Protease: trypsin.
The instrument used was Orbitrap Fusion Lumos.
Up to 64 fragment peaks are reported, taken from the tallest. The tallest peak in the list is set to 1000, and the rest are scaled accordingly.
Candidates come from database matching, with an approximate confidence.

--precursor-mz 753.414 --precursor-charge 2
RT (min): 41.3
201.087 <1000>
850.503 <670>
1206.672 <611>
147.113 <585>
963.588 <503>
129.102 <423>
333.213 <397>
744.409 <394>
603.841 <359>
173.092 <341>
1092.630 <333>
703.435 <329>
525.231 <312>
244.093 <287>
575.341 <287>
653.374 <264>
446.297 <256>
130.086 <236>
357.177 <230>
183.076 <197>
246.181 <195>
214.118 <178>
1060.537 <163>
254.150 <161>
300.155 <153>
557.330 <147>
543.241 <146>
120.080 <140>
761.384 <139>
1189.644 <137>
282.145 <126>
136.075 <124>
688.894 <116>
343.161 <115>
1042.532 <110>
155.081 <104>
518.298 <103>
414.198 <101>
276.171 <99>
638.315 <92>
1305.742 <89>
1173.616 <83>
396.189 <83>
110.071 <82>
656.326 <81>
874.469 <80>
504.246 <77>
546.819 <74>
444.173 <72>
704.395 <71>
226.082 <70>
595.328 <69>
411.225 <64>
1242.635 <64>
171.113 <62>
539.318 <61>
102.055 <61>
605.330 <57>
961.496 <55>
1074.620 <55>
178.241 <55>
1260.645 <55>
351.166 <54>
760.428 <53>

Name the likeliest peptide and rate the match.
EAVNELFKEISVK
Confidence: 99%

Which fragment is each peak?
a1 = 102.055, imm(F) = 120.080, y1-H2O = 129.102, y1-NH3 = 130.086, y1 = 147.113, internal AV = 171.113, a2 = 173.092, b2-H2O = 183.076, b2 = 201.087, internal VN = 214.118, internal NE-H2O = 226.082, internal NE = 244.093, y2 = 246.181, internal FK = 276.171, b3-H2O = 282.145, b3 = 300.155, y3 = 333.213, internal VNE = 343.161, internal NEL = 357.177, b4-H2O = 396.189, b4 = 414.198, y4 = 446.297, internal NELF = 504.246, internal ELFK = 518.298, b5-H2O = 525.231, b5 = 543.241, y9^2 = 546.819, y5-H2O = 557.330, y5 = 575.341, y10-NH3^2 = 595.328, y10^2 = 603.841, b6-H2O = 638.315, y11^2 = 653.374, b6 = 656.326, y12^2 = 688.894, y6 = 703.435, precursor-H2O^2 = 744.409, y7 = 850.503, y8 = 963.588, b9 = 1060.537, y9-H2O = 1074.620, y9 = 1092.630, b10 = 1173.616, y10-NH3 = 1189.644, y10 = 1206.672, b11-H2O = 1242.635, b11 = 1260.645, y11 = 1305.742